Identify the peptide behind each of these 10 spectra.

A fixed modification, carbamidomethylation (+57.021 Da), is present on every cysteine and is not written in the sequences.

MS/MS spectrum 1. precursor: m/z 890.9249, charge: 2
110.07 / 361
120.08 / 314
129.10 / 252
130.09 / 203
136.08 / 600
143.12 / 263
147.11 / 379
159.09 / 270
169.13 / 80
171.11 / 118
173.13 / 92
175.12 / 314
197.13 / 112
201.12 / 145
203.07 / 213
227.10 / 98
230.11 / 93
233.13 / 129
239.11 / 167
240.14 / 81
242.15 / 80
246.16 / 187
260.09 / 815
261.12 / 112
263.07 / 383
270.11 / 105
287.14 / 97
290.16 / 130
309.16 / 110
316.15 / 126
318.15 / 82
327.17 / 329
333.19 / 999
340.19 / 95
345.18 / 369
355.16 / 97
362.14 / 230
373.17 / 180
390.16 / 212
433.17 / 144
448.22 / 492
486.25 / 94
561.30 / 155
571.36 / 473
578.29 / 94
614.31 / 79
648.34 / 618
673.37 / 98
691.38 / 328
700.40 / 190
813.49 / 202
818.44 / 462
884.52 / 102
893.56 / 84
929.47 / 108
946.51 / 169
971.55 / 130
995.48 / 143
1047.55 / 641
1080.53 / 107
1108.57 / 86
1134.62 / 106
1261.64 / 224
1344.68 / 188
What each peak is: 147.11 [y(1)], 333.19 [y(2)], 448.22 [y(3)], 561.30 [y(4)], 648.34 [y(5)], 818.44 [y(7)], 1047.55 [y(9)], 1261.64 [y(11)], 203.07 [b(2)], 260.09 [b(3)], 373.17 [b(4)], 129.10 [y(1)-H2O], 130.09 [y(1)-NH3], 929.47 [y(8)-NH3], 1344.68 [y(12)-CH4SO], 355.16 [b(4)-H2O], 345.18 [a(4)], 143.12 [internal-GI-CO], 171.11 [internal-GI], 173.13 [internal-VT-CO], 201.12 [internal-VT], 230.11 [internal-TQ], 261.12 [internal-IM(+15.99)], 263.07 [internal-M(+15.99)D], 287.14 [internal-TQG], 316.15 [internal-DVT], 318.15 [internal-GIM(+15.99)], 362.14 [internal-M(+15.99)DV], 433.17 [internal-DGIM(+15.99)], 159.09 [immonium W]
Likeliest peptide: SDGIM(+15.99)DVTQGISIDWK, probability 99%
Theoretical neutral mass: 1779.8349 Da
Error: +0.2 ppm
Measured neutral mass: 1779.835 Da
Residues the ladder does not order: S1-D2, D6-V7, T8-Q9, G10-I11

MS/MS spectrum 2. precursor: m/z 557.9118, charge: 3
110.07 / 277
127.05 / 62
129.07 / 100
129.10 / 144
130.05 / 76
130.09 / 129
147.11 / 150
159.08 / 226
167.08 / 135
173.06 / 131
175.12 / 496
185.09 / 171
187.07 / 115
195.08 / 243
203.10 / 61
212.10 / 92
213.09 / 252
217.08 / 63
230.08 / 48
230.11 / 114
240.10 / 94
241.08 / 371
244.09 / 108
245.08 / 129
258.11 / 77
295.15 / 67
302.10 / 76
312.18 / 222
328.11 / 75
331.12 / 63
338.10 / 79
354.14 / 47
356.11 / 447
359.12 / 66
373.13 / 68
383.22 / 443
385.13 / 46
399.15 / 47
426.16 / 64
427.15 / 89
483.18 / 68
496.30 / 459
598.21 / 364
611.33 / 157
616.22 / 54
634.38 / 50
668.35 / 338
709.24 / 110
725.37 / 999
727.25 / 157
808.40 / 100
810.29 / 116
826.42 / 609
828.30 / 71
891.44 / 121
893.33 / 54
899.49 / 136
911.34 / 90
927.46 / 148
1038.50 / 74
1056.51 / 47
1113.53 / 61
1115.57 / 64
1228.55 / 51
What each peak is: 175.12 [y(1)], 312.18 [y(2)], 383.22 [y(3)], 496.30 [y(4)], 611.33 [y(5)], 668.35 [y(6)], 725.37 [y(7)], 826.42 [y(8)], 927.46 [y(9)], 1056.51 [y(10)], 1228.55 [y(12)], 258.11 [b(2)], 373.13 [b(3)], 616.22 [b(6)], 295.15 [y(2)-NH3], 808.40 [y(8)-H2O], 1038.50 [y(10)-H2O], 240.10 [b(2)-H2O], 241.08 [b(2)-NH3], 356.11 [b(3)-NH3], 426.16 [b(4)-H2O], 427.15 [b(4)-NH3], 483.18 [b(5)-H2O], 598.21 [b(6)-H2O], 727.25 [b(7)-H2O], 828.30 [b(8)-H2O], 230.11 [a(2)], 129.07 [internal-AG], 159.08 [internal-TG], 173.06 [internal-GD], 185.09 [internal-TT-H2O], 187.07 [internal-DA], 203.10 [internal-TT], 217.08 [internal-ED-CO], 230.08 [internal-GGD], 244.09 [internal-DAG], 245.08 [internal-ED], 302.10 [internal-GDE], 331.12 [internal-TGGD], 359.12 [internal-DAGD], 110.07 [immonium H]
Likeliest peptide: QEDAGDETTGGDIAHR, probability 99%
Theoretical neutral mass: 1670.7132 Da
Error: +0.2 ppm
Protein: Homeobox protein prospero (LOC118275652, A0A9R0EQM1)
Measured neutral mass: 1670.714 Da
Residues the ladder does not order: Q1-E2, G5-D6

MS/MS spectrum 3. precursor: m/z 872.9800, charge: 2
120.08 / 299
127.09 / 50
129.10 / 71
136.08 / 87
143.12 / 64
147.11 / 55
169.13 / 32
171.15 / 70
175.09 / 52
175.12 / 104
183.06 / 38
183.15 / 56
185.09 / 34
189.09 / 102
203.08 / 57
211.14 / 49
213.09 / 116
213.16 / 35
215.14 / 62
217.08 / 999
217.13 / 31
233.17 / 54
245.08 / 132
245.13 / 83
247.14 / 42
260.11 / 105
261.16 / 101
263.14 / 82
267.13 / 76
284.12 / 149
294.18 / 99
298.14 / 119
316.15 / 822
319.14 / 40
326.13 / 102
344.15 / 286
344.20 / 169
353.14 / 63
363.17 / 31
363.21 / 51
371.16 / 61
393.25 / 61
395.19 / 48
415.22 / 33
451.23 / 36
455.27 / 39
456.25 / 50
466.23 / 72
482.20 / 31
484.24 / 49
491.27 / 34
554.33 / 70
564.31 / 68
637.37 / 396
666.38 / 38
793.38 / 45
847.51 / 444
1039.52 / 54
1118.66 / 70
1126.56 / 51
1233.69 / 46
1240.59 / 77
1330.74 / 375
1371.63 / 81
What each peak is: 147.11 [y(1)], 294.18 [y(2)], 393.25 [y(3)], 637.37 [y(5)], 847.51 [y(7)], 1118.66 [y(10)], 1233.69 [y(11)], 1330.74 [y(12)], 217.08 [b(2)], 316.15 [b(3)], 415.22 [b(4)], 129.10 [y(1)-H2O], 298.14 [b(3)-H2O], 189.09 [a(2)], 183.15 [internal-LP-CO], 185.09 [internal-PD-CO], 211.14 [internal-LP], 213.09 [internal-PD], 217.13 [internal-PF-CO], 245.13 [internal-PF], 247.14 [internal-FV], 284.12 [internal-PDA], 344.20 [internal-PFV], 371.16 [internal-PDAS], 455.27 [internal-PLPF], 484.24 [internal-PDASL], 491.27 [internal-PFVF], 554.33 [internal-PLPFV], 120.08 [immonium F]
Likeliest peptide: SEVVPDASLPLPFVFK, probability 99%
Theoretical neutral mass: 1743.9447 Da
Error: +0.4 ppm
Measured neutral mass: 1743.945 Da
Residues the ladder does not order: S1-E2, A7-L9, P10-L11, P12-F13

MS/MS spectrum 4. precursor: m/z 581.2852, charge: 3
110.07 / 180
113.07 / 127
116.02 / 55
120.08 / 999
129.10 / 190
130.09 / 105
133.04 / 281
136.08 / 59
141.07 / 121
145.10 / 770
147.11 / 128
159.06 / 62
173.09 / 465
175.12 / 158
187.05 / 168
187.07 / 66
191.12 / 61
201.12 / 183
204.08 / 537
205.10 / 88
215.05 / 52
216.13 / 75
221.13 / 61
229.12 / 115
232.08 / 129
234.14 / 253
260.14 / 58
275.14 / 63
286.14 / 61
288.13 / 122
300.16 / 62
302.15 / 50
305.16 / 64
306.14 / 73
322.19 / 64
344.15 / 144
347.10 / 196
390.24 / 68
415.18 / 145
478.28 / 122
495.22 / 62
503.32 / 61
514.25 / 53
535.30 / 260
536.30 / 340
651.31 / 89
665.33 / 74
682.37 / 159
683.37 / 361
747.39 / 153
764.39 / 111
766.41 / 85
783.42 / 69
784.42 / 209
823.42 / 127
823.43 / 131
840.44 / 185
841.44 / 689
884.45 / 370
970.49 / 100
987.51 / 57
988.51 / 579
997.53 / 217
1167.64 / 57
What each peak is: 147.11 [y(1)], 234.14 [y(2)], 390.24 [y(4)], 503.32 [y(5)], 747.39 [y(7)], 884.45 [y(8)], 997.53 [y(9)], 1167.64 [y(11)], 232.08 [b(2)], 347.10 [b(3)], 129.10 [y(1)-H2O], 130.09 [y(1)-NH3], 216.13 [y(2)-H2O], 133.04 [a(1)], 204.08 [a(2)], 286.14 [internal-DAV], 300.16 [internal-ADL], 344.15 [internal-DLD], 415.18 [internal-ADLD], 495.22 [internal-LHDE], 110.07 [immonium H]
Likeliest peptide: CADLDAVLHDELGVSK, probability 99%
Theoretical neutral mass: 1740.8352 Da
Error: -0.8 ppm
Measured neutral mass: 1740.834 Da
Residues the ladder does not order: C1-A2, L4-D5, A6-V7, D10-E11, G13-V14

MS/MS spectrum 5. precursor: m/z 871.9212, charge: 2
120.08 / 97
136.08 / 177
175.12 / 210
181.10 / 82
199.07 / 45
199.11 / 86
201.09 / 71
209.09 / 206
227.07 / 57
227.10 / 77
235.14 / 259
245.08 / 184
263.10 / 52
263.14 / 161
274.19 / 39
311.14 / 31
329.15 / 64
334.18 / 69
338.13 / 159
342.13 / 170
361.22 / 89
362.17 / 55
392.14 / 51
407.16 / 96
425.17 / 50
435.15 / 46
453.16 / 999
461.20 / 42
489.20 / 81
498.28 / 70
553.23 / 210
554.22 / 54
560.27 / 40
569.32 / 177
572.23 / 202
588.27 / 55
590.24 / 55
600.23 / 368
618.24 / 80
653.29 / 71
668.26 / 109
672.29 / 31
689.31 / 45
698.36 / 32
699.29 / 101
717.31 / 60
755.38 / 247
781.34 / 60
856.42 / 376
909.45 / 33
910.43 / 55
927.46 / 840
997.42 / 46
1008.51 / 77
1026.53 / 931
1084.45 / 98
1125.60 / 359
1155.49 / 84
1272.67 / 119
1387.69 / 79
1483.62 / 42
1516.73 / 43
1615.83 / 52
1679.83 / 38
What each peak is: 175.12 [y(1)], 274.19 [y(2)], 361.22 [y(3)], 498.28 [y(4)], 569.32 [y(5)], 698.36 [y(6)], 755.38 [y(7)], 856.42 [y(8)], 927.46 [y(9)], 1026.53 [y(10)], 1125.60 [y(11)], 1272.67 [y(12)], 1387.69 [y(13)], 1516.73 [y(14)], 227.10 [b(2)], 618.24 [b(5)], 717.31 [b(6)], 909.45 [y(9)-H2O], 910.43 [y(9)-NH3], 1008.51 [y(10)-H2O], 209.09 [b(2)-H2O], 338.13 [b(3)-H2O], 453.16 [b(4)-H2O], 600.23 [b(5)-H2O], 699.29 [b(6)-H2O], 199.11 [a(2)], 590.24 [a(5)], 689.31 [a(6)], 201.09 [internal-EA], 227.07 [internal-ED-H2O], 245.08 [internal-ED], 263.10 [internal-DF], 342.13 [internal-PED], 362.17 [internal-DFV], 392.14 [internal-EDF], 489.20 [internal-PEDF], 588.27 [internal-PEDFV], 120.08 [immonium F]
Likeliest peptide: EPEDFVVATGEAHSVR, probability 99%
Theoretical neutral mass: 1741.8271 Da
Error: +0.4 ppm
Measured neutral mass: 1741.828 Da
Residues the ladder does not order: E1-P2

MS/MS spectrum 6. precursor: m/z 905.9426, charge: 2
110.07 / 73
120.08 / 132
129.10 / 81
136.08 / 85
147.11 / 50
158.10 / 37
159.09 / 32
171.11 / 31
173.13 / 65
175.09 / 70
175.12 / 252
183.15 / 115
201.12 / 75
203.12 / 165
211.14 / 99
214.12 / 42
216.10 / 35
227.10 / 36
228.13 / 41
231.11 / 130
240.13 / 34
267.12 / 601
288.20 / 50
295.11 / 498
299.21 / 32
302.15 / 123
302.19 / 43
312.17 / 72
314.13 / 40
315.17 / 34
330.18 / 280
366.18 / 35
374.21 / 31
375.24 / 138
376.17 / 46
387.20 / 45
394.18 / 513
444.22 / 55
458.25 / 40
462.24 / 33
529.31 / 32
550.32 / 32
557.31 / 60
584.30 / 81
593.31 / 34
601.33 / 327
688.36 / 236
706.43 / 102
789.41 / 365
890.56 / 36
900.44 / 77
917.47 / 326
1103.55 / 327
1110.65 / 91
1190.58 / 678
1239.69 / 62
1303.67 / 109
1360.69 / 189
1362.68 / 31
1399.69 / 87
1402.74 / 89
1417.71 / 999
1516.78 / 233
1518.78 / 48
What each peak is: 175.12 [y(1)], 288.20 [y(2)], 375.24 [y(3)], 601.33 [y(5)], 688.36 [y(6)], 789.41 [y(7)], 917.47 [y(8)], 1103.55 [y(9)], 1190.58 [y(10)], 1303.67 [y(11)], 1360.69 [y(12)], 1417.71 [y(13)], 1516.78 [y(14)], 295.11 [b(2)], 394.18 [b(3)], 158.10 [y(1)-NH3], 584.30 [y(5)-NH3], 900.44 [y(8)-NH3], 1399.69 [y(13)-H2O], 231.11 [b(2)-CH4SO], 330.18 [b(3)-CH4SO], 376.17 [b(3)-H2O], 387.20 [b(4)-CH4SO], 444.22 [b(5)-CH4SO], 557.31 [b(6)-CH4SO], 267.12 [a(2)], 366.18 [a(3)], 171.11 [internal-GL], 173.13 [internal-LS-CO], 201.12 [internal-LS], 214.12 [internal-VGG], 227.10 [internal-PE], 228.13 [internal-GGL], 314.13 [internal-SPE], 315.17 [internal-GGLS], 120.08 [immonium F], 159.09 [immonium W]
Likeliest peptide: M(+15.99)FVGGLSWQTSPESLR, probability 99%
Theoretical neutral mass: 1809.8720 Da
Error: -0.7 ppm
Measured neutral mass: 1809.871 Da
Residues the ladder does not order: M1-F2, P12-E13

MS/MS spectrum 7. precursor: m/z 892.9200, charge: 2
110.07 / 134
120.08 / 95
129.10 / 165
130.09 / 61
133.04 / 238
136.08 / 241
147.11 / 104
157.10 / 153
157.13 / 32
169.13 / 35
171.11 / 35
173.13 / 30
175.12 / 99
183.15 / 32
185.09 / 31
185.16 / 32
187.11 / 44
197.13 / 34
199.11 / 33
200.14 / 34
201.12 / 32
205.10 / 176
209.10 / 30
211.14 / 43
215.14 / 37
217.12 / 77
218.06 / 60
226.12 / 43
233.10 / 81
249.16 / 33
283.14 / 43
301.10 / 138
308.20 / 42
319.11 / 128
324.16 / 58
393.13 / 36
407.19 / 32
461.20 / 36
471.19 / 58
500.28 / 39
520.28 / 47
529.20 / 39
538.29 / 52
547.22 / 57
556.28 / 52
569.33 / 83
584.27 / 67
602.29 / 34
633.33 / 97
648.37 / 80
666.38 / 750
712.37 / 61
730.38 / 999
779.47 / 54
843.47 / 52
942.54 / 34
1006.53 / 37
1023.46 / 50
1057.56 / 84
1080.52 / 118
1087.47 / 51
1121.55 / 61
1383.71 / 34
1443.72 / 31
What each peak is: 147.11 [y(1)], 633.33 [y(5)], 730.38 [y(6)], 843.47 [y(7)], 1006.53 [y(8)], 1121.55 [y(9)], 233.10 [b(2)], 393.13 [b(3)], 129.10 [y(1)-H2O], 130.09 [y(1)-NH3], 569.33 [y(5)-CH4SO], 666.38 [y(6)-CH4SO], 712.37 [y(6)-H2O], 779.47 [y(7)-CH4SO], 942.54 [y(8)-CH4SO], 1057.56 [y(9)-CH4SO], 205.10 [a(2)], 301.10 [internal-CGT-H2O], 308.20 [internal-LPP], 319.11 [internal-CGT], 324.16 [internal-PPE], 471.19 [internal-PPEM(+15.99)], 584.27 [internal-PPEM(+15.99)I], 133.04 [immonium C(cam)], 136.08 [immonium Y]
Likeliest peptide: TMCGTLDYLPPEM(+15.99)IK, probability 99%
Theoretical neutral mass: 1783.8195 Da
Error: +3.3 ppm
Measured neutral mass: 1783.825 Da
Residues the ladder does not order: T1-M2, G4-L6, P11-I14

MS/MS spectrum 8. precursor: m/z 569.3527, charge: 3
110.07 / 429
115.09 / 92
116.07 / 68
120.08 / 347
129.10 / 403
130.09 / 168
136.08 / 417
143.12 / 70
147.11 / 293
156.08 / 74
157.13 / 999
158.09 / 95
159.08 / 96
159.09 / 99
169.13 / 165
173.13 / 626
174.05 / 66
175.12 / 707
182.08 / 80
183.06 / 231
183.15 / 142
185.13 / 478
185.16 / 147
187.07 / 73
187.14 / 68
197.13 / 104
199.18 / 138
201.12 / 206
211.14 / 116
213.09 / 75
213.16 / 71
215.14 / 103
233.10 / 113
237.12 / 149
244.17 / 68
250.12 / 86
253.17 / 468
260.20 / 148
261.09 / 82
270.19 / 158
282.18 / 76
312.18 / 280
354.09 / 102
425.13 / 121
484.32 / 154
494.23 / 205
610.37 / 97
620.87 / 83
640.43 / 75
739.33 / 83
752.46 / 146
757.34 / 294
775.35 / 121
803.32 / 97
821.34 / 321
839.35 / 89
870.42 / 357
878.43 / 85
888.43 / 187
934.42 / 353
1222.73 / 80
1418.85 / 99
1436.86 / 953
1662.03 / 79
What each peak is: 175.12 [y(1)], 484.32 [y(4)], 640.43 [y(5)], 620.87 [y(11) 2+], 1436.86 [y(13)], 270.19 [b(2)], 610.37 [b(6)], 1222.73 [b(11)], 1418.85 [b(13)], 158.09 [y(1)-NH3], 253.17 [b(2)-NH3]
Likeliest peptide: IRPVSGITLERPVLR, probability 99%
Theoretical neutral mass: 1705.0363 Da
Error: -0.0 ppm
Protein: Serrate RNA effector molecule homolog (SFRICE_004548, A0A2H1WWD3)
Measured neutral mass: 1705.036 Da
Residues the ladder does not order: I1-R2, P3-V4, S5-G6, I7-E10, P12-V13

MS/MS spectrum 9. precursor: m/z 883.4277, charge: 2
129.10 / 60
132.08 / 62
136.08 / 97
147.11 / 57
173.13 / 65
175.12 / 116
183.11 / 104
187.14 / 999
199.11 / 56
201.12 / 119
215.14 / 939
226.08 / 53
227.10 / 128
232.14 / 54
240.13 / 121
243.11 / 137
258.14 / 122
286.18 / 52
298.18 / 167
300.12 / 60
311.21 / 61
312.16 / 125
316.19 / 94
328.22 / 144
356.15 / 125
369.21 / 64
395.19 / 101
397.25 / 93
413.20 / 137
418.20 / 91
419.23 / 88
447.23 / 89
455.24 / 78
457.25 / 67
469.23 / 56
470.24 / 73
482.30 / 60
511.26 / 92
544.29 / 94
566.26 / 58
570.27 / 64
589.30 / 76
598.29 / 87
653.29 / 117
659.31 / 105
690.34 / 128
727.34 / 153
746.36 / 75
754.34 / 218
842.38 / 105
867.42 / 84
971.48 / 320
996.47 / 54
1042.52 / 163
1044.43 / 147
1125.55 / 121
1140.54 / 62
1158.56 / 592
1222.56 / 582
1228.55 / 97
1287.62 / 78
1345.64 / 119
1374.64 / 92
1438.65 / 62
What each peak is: 147.11 [y(1)], 419.23 [y(4)], 566.26 [y(5)], 653.29 [y(6)], 754.34 [y(7)], 867.42 [y(8)], 996.47 [y(9)], 1222.56 [y(11)], 1438.65 [y(13)], 215.14 [b(2)], 328.22 [b(3)], 129.10 [y(1)-H2O], 258.14 [y(2)-NH3], 589.30 [y(6)-CH4SO], 690.34 [y(7)-CH4SO], 1158.56 [y(11)-CH4SO], 1374.64 [y(13)-CH4SO], 397.25 [b(4)-H2O], 187.14 [a(2)], 173.13 [internal-LS-CO], 183.11 [internal-LS-H2O], 199.11 [internal-EP-CO], 201.12 [internal-LS], 227.10 [internal-EP], 356.15 [internal-EPE], 469.23 [internal-PEEI]
Likeliest peptide: TILSEPEEITSM(+15.99)SGQK, probability 99%
Theoretical neutral mass: 1764.8451 Da
Error: -2.4 ppm
Measured neutral mass: 1764.841 Da
Residues the ladder does not order: T1-I2, S4-E5, P6-E7, S13-Q15

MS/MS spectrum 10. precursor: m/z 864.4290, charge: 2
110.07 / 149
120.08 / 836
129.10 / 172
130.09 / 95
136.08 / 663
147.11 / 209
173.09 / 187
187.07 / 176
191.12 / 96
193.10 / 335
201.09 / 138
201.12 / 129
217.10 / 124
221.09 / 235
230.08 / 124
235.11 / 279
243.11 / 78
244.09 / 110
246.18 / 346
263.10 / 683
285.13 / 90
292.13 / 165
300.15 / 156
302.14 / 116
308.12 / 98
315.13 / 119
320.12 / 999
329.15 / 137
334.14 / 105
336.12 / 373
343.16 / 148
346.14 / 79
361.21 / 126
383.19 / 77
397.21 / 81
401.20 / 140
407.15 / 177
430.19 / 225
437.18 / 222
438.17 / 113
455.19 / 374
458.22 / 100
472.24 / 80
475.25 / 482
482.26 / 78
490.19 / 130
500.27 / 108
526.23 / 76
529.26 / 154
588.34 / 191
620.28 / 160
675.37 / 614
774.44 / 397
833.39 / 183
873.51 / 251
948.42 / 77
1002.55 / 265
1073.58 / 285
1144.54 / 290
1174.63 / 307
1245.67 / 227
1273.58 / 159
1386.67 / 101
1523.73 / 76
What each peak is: 147.11 [y(1)], 246.18 [y(2)], 361.21 [y(3)], 475.25 [y(4)], 588.34 [y(5)], 675.37 [y(6)], 774.44 [y(7)], 873.51 [y(8)], 1002.55 [y(9)], 1073.58 [y(10)], 1174.63 [y(11)], 1245.67 [y(12)], 263.10 [b(2)], 320.12 [b(3)], 129.10 [y(1)-H2O], 130.09 [y(1)-NH3], 458.22 [y(4)-NH3], 235.11 [a(2)], 292.13 [a(3)], 173.09 [internal-AT], 193.10 [internal-GY-CO], 201.09 [internal-AE], 201.12 [internal-SI], 221.09 [internal-GY], 230.08 [internal-ND], 300.15 [internal-AEV], 302.14 [internal-TAE], 329.15 [internal-NDV], 336.12 [internal-DGY], 343.16 [internal-IND], 401.20 [internal-TAEV], 407.15 [internal-DGYA], 430.19 [internal-SIND], 120.08 [immonium F], 136.08 [immonium Y]
Likeliest peptide: FDGYATAEVVSINDVK, probability 99%
Theoretical neutral mass: 1726.8414 Da
Error: +1.2 ppm
Protein: SFRICE_012409 (LOC118279172, A0A2H1X269)
Measured neutral mass: 1726.843 Da
Residues the ladder does not order: F1-D2

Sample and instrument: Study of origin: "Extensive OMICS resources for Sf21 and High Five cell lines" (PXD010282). Species in the dataset: Spodoptera frugiperda and Trichoplusia ni. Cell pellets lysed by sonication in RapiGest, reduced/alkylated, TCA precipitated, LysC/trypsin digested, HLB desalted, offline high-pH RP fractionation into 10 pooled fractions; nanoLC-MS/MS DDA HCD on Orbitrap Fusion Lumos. Digest: trypsin. Fragment m/z values are singly charged equivalents where a charge could be assigned, and as recorded otherwise.